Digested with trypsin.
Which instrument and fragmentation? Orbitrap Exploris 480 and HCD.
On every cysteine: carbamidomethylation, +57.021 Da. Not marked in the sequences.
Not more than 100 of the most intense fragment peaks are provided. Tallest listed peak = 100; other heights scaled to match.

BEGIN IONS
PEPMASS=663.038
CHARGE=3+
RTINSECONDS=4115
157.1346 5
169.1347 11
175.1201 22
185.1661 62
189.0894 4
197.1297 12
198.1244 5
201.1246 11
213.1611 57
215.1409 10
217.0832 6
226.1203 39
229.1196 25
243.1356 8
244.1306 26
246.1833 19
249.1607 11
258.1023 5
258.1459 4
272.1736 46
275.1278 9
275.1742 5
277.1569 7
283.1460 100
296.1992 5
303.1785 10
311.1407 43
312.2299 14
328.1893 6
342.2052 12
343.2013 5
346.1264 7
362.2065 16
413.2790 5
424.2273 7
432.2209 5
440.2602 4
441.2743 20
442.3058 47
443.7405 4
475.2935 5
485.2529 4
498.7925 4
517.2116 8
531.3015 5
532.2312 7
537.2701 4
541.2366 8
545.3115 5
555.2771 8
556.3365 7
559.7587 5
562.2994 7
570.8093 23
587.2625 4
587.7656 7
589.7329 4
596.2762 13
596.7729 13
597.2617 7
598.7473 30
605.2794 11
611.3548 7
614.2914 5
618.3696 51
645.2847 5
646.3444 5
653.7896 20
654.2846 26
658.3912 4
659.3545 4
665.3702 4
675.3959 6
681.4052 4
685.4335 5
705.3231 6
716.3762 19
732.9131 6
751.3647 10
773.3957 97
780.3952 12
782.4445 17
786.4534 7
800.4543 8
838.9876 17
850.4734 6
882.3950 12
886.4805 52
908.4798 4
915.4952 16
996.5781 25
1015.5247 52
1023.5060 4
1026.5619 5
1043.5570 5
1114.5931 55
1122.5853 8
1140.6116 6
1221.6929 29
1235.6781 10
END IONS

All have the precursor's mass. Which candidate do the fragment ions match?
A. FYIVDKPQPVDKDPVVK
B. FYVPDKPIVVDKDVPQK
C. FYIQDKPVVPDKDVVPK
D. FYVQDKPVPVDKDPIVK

The answer is A, FYIVDKPQPVDKDPVVK. Tally of matched b and y ions: 15 for A, 4 for B, 10 for C and 3 for D.

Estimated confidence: 99%
Fragment annotation: 246.1833 is y2, 283.1460 is a2, 296.1992 is int. PVV, 311.1407 is b2, 328.1893 is int. IVD, 343.2013 is int. VDK, 424.2273 is b3, 442.3058 is y4, 498.7925 is y9^2, 537.2701 is int. PQPVD, 555.2771 is int. PVDKD, 611.3548 is y11^2, 665.3702 is int. PQPVDK, 675.3959 is y12^2, 685.4335 is y6, 732.9131 is y13^2, 773.3957 is b13^2, 782.4445 is y14^2, 800.4543 is y7, 838.9876 is y15^2, 996.5781 is y9, 1221.6929 is y11
Another precursor seems to contribute: VIVEIGGQVEQR/2 at m/z 663.88, with 175.1201 is y1, 213.1611 is b2, 303.1785 is y2, 312.2299 is b3, 432.2209 is y3, 441.2743 is b4, 659.3545 is y5, 716.3762 is y6, 886.4805 is y8, 1015.5247 is y9, 1114.5931 is y10